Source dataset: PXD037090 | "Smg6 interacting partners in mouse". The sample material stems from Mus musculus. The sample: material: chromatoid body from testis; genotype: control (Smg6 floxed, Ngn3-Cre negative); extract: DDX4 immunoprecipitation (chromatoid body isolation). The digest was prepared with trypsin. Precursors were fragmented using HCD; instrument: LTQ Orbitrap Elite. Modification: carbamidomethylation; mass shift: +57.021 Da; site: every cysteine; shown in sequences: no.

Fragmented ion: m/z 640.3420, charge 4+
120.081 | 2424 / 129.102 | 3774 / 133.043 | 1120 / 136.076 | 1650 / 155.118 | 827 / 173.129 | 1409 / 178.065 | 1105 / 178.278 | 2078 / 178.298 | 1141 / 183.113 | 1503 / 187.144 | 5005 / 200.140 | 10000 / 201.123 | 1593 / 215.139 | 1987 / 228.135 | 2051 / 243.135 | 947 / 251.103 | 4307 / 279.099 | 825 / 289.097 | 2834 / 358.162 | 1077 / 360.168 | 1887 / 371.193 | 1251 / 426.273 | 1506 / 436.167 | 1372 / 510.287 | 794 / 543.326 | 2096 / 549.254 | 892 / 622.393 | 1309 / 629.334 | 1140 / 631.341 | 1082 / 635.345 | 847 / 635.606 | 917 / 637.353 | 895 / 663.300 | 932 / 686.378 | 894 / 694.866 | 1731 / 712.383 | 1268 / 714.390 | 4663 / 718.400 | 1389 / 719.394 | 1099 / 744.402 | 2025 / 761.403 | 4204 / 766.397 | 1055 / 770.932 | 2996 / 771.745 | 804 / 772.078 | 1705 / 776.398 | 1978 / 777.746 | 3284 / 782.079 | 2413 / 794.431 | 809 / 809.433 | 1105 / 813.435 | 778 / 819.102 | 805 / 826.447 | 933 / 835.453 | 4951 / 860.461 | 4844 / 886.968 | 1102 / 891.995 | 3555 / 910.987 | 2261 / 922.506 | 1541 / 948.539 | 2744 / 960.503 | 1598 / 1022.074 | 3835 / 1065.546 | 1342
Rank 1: NICQFLIEIGLAKDDQLKVHGF (high)
Chemical formula: C116H184N30O33S; Share of listed intensity explained: 38%; Cleavages seen: 9 of 21; Protein match: Eukaryotic translation initiation factor 1 (Eif1, P48024); Residues: 92-113
Interpreted peaks:
120.081	imm. F
133.043	imm. C(cam)
200.140	a2
228.135	b2
360.168	y3
436.167	int CQF
549.254	int ICQF
629.334	y11++
663.300	b5
714.390	y13++
770.932	y14++
777.746	y20+++
826.447	y15-H2O++
835.453	y15++
891.995	y16++
948.539	y17++
1022.074	y18++